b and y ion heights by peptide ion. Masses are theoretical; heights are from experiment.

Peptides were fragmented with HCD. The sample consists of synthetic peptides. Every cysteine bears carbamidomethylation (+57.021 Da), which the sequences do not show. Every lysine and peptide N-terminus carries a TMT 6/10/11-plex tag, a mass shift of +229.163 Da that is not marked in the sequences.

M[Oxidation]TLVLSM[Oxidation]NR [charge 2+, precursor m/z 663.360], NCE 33
175.119	100	y1
289.162	22	y2
377.206	57	b1
436.197	7	y3
478.253	24	b2
523.229	18	y4
591.337	78	b3
636.313	34	y5
690.406	80	b4
735.382	19	y6
803.490	51	b5
848.466	98	y7
890.522	21	b6
949.514	35	y8

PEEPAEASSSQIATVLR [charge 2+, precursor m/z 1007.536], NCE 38
175.119	57	y1
288.203	13	y2
327.223	3	b1
387.271	8	y3
456.266	94	b2
488.319	8	y4
559.356	11	y5
585.308	100	b3
672.440	5	y6
682.361	7	b4
753.398	14	b5
800.499	3	y7
882.441	26	b6
887.531	4	y8
953.478	15	b7
974.563	6	y9
1040.510	8	b8
1061.595	8	y10
1127.542	5	b9
1132.632	20	y11
1214.574	4	b10
1261.675	6	y12
1332.712	5	y13
1342.632	10	b11
1429.765	49	y14
1526.754	1	b13
1558.807	9	y15
1687.850	1	y16
1839.954	3	b16

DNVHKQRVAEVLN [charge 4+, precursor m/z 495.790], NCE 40
133.061	31	y1
246.145	2	y2
345.197	5	b1
394.233	1	b6^3
446.267	6	b7^3
459.240	3	b2
479.289	2	b8^3
502.968	10	b9^3
526.816	2	b5^2
545.988	100	y12^3
558.308	3	b3
579.005	12	b11^3
590.846	1	b6^2
616.700	1	b12^3
753.949	2	b9^2
818.478	14	y12^2
868.004	1	b11^2

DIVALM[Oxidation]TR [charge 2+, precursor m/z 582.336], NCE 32
175.119	64	y1
276.167	13	y2
345.197	46	b1
458.281	32	b2
557.350	54	b3
607.323	6	y5
628.387	100	b4
706.392	12	y6
741.471	85	b5
819.476	17	y7
888.506	17	b6
989.554	13	b7

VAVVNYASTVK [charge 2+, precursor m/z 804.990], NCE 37
329.239	62	b1
376.276	65	y1
400.276	100	b2
475.344	23	y2
499.344	87	b3
506.287	2	y7^2
576.392	19	y3
598.413	42	b4
663.424	35	y4
712.456	42	b5
734.461	31	y5
875.519	22	b6
897.524	19	y6
946.556	18	b7
1011.567	34	y7
1033.588	10	b8
1110.636	28	y8
1134.636	5	b9
1209.704	10	y9
1233.704	3	b10
1280.741	19	y10

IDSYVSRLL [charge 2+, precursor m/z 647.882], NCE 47
132.102	8	y1
245.186	13	y2
343.254	32	b1
401.287	11	y3
458.281	84	b2
488.319	11	y4
525.793	11	b7^2
545.313	100	b3
587.388	7	y5
708.377	90	b4
750.451	5	y6
807.445	26	b5
837.483	52	y7
894.477	11	b6
952.510	11	y8

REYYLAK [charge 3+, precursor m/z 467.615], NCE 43
193.639	14	b1^2
258.161	23	b2^2
339.692	17	b3^2
376.276	69	y1
386.271	9	b1
421.224	21	b4^2
447.313	100	y2
477.766	7	b5^2
513.284	5	b6^2
515.314	5	b2
560.397	28	y3
678.377	8	b3
723.460	6	y4
841.441	12	b4